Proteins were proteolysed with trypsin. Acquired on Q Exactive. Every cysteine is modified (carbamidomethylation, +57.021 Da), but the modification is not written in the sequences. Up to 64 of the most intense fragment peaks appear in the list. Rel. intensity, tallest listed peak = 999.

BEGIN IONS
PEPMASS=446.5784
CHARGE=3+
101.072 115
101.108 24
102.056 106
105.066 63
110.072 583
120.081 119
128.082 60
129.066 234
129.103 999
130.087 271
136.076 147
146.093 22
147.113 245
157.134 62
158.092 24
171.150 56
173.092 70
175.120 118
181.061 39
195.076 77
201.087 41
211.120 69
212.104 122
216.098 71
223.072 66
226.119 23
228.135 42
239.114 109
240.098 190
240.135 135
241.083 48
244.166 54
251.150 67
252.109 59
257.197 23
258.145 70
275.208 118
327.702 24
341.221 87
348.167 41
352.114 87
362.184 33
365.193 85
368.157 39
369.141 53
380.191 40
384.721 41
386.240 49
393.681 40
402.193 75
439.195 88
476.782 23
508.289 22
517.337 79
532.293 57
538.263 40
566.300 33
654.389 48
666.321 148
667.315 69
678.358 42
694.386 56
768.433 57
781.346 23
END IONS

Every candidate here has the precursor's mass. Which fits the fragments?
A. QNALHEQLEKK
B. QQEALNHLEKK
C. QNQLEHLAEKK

B: QQEALNHLEKK.

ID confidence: 99%
Peak identities: 101.072 is a1; 101.108 is K immonium; 102.056 is E immonium; 110.072 is H immonium; 129.103 is y1-H2O; 130.087 is y1-NH3; 147.113 is y1; 239.114 is b2-H2O; 240.098 is b2-NH3; 257.197 is y2-H2O; 275.208 is y2; 327.702 is y5++; 362.184 is int HLE-H2O; 365.193 is int LNH; 368.157 is b3-H2O; 369.141 is b3-NH3; 380.191 is int HLE; 384.721 is y6++; 386.240 is y3-H2O; 402.193 is b7-H2O++; 439.195 is b4-H2O; 476.782 is y8++; 508.289 is int HLEK; 517.337 is y4; 532.293 is y9-H2O++; 654.389 is y5; 666.321 is b6-H2O; 667.315 is b6-NH3; 768.433 is y6